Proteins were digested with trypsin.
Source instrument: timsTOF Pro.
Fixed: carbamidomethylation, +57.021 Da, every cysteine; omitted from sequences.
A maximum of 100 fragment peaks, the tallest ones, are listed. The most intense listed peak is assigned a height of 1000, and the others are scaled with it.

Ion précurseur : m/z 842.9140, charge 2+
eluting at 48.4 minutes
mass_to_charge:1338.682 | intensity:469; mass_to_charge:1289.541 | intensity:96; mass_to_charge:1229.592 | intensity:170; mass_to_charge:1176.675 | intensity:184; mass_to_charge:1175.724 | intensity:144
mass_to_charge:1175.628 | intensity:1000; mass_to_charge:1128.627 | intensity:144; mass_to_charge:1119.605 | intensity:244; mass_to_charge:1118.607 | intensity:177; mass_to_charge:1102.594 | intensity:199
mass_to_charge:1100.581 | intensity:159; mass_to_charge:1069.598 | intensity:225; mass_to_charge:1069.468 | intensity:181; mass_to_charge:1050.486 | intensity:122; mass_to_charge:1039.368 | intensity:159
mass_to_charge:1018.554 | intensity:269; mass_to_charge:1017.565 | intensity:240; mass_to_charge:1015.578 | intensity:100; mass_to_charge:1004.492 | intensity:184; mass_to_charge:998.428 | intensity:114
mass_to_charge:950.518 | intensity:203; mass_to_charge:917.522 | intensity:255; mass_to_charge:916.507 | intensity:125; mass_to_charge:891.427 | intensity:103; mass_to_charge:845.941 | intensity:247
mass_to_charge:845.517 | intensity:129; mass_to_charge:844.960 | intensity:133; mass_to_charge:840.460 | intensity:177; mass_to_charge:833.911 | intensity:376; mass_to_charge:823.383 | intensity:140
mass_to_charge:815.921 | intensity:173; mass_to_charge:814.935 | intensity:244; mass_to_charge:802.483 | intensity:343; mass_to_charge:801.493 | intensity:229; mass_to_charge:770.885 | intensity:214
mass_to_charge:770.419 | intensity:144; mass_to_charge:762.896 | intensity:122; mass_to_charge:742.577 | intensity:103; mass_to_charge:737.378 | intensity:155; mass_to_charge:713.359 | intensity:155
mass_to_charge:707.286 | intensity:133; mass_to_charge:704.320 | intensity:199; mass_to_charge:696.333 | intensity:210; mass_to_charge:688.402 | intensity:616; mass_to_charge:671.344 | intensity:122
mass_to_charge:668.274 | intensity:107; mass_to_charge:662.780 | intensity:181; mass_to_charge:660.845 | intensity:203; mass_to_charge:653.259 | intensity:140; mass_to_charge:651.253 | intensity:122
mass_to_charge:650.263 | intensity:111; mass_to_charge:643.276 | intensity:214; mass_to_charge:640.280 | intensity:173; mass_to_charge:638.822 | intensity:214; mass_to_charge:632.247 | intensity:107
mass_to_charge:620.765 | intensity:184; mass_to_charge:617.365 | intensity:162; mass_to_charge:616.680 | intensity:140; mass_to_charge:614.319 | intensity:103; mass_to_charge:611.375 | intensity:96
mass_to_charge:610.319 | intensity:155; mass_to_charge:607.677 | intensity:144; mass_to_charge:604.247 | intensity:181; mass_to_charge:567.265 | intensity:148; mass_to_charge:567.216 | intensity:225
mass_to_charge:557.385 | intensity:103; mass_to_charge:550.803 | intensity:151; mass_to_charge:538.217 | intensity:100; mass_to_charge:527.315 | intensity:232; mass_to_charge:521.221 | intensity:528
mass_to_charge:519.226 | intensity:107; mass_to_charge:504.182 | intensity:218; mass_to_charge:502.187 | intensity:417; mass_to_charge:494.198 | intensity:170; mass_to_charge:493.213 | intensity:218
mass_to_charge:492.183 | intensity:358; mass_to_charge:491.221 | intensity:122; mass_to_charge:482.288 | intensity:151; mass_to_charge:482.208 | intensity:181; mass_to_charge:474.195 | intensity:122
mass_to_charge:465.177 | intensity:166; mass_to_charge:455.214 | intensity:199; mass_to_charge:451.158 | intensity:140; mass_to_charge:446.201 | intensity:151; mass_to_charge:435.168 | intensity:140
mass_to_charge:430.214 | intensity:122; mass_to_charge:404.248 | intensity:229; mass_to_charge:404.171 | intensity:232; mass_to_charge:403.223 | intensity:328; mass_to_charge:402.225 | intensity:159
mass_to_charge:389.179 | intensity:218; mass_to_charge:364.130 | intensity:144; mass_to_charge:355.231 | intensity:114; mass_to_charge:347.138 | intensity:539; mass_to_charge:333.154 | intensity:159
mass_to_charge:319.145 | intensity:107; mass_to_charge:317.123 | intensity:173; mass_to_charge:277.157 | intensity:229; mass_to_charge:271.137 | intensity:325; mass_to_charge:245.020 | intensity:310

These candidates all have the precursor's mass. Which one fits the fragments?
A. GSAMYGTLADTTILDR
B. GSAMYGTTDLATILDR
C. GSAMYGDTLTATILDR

The answer is B. Matched b and y ions per candidate: 10 for A, 13 for B and 9 for C.

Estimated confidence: 99%
Labelled peaks: 319.15 = a4, 347.14 = b4, 403.22 = y3, 492.18 = b5-H2O, 550.80 = y10-H2O²⁺, 567.22 = b6, 617.37 = y5, 640.28 = a7, 650.26 = b7-H2O, 660.85 = y12-H2O²⁺, 668.27 = b7, 688.40 = y6, 770.89 = y14²⁺, 801.49 = y7, 833.91 = p-H2O²⁺, 916.51 = y8, 1017.57 = y9, 1100.58 = y10-H2O, 1118.61 = y10, 1119.61 = y10+i, 1175.63 = y11, 1338.68 = y12